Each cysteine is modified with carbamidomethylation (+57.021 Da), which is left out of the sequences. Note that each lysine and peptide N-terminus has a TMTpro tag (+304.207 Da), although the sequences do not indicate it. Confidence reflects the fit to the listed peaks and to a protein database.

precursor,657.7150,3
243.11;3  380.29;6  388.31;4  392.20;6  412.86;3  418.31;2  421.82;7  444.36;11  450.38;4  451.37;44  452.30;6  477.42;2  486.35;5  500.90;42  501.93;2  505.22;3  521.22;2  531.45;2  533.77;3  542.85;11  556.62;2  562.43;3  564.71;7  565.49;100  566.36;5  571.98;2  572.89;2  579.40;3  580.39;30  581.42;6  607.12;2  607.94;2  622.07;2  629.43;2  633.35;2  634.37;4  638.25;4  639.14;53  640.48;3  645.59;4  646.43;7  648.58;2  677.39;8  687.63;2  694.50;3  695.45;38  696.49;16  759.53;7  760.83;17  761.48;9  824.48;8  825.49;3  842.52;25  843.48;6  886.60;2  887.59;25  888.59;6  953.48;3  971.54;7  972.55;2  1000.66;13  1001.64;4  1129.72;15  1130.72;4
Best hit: ILDLQLEFDEK
Confidence: 99%
Mods: only the fixed ones
Theoretical neutral mass: 1970.1221 Da
Backbone bonds with an ion: 10 of 10
Organism: Homo sapiens
Neutral mass: 1970.123 Da
Order taken from the database: none
Marked peaks: y1+ (451.37), y2+ (580.39), y3+ (695.45), y4+ (842.52), y4++ (421.82), y5+ (971.54), y5++ (486.35), y6++ (542.85), b1+ (418.31), b2+ (531.45), b3+ (646.43), b4+ (759.53), b5+ (887.59), b5++ (444.36), b6+ (1000.66), b6++ (500.90), b7+ (1129.72), b7++ (565.49), b8++ (639.14), b10++ (760.83), y2-H2O+ (562.43), y3-H2O+ (677.39), y4-H2O+ (824.48), y5-H2O+ (953.48), y1+ M+1 (452.30), y2+ M+1 (581.42), y4+ M+1 (843.48), b5+ M+1 (888.59), y5+ M+1 (972.55), b6+ M+1 (1001.64), b7+ M+1 (1130.72)

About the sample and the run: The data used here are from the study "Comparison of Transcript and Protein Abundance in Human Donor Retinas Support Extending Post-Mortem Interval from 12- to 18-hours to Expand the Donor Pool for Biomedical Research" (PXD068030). The sample derives from Homo sapiens. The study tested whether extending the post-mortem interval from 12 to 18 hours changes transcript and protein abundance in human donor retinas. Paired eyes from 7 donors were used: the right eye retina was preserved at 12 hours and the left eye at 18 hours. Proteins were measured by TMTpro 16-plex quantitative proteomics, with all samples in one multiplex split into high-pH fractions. Conditions of this sample: material: retina (macular punch inferior to fovea); mixed in multiplex: post-mortem interval 12 h and 18 h, 7 donors; fraction: high pH fraction 29% acetonitrile. Proteins were proteolysed with trypsin. Instrument and fragmentation method: Orbitrap Eclipse, CID. MS2 resolution: low (0.5 m/z tolerance).